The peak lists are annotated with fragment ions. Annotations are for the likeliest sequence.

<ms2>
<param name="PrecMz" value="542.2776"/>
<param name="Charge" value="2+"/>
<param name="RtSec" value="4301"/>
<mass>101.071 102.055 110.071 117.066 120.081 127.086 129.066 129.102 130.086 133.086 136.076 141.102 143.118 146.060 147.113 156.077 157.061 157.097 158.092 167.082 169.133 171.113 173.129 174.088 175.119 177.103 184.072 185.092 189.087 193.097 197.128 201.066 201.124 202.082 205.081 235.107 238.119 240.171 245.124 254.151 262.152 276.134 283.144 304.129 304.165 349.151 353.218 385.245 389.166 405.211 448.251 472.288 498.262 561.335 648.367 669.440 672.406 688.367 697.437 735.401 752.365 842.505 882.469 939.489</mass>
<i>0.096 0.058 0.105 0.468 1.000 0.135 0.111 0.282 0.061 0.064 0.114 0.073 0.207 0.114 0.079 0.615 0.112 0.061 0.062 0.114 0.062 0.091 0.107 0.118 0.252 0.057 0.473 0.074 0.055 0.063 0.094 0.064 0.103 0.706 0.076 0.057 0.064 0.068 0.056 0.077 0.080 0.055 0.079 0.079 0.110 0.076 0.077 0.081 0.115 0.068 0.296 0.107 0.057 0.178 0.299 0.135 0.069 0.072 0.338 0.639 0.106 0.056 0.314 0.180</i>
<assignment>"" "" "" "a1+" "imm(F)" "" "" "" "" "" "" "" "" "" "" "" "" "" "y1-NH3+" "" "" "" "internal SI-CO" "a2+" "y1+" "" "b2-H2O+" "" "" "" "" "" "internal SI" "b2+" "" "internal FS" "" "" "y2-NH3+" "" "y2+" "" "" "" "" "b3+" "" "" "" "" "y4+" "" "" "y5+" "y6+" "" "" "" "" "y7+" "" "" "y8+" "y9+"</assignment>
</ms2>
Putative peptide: [Carbamidomethyl]-SGFSSISVSR
Match probability: 90%
Elemental formula: C45H74N14O17; Error: +4.6 ppm; Observed mass: 1082.541 Da; Residues the ladder does not order: S7-V8

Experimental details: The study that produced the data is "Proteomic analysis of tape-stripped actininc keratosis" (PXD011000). This sample is of Homo sapiens origin. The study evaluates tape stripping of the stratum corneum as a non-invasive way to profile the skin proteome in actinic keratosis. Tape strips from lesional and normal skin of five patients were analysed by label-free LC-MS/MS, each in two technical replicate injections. Sample details: material: skin stratum corneum (tape strip); clinical group: actinic keratosis lesion. Proteins were proteolysed with trypsin. Spectra from Q Exactive, fragmentation method HCD.